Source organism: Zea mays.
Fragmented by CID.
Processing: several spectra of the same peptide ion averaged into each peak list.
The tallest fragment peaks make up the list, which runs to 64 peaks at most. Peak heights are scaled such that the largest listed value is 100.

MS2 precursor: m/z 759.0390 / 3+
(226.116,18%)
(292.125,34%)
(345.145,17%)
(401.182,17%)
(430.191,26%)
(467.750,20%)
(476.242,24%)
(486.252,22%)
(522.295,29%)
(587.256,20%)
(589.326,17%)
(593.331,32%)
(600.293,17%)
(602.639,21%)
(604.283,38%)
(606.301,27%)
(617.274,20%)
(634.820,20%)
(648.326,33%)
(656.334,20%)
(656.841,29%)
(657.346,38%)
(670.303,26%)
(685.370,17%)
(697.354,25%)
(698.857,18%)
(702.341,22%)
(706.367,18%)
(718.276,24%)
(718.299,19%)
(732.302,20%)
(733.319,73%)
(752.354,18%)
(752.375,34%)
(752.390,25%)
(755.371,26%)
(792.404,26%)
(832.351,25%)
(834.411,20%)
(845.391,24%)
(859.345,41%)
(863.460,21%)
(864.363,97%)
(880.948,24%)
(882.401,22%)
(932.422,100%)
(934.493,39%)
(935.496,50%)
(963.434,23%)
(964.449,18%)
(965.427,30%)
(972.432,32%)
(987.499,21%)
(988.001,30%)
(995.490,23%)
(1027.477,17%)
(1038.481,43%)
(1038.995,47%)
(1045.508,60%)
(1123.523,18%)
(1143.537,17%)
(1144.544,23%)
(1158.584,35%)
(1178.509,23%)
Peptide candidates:
* AQSILAHAAAYGGTVMEQEAEK - probable
Modifications: none
Formula: C97H155N27O34S
Calculated monoisotopic mass: 2274.0950 Da
Bond coverage: 11 of 21
Residues the ladder does not order: A1-Q2, S3-A8, E19-K22
Peak identities: y7 = 864.363; y6 = 733.319; y20 2+ M+1 = 1038.995; y20 2+ = 1038.481; b10 = 934.493; y5 = 604.283; b14 2+ M+1 = 657.346; int(AYG) = 292.125; b14-NH3 2+ = 648.326; b14 2+ = 656.841; b13 2+ = 606.301; b8 = 792.404; b15-H2O 2+ = 697.354; y4 = 476.242; y8 = 963.434; y11 = 1178.509; b9 = 863.460; b10 2+ = 467.750; y5-NH3 = 587.256; y8 M+1 = 964.449; b15 2+ = 706.367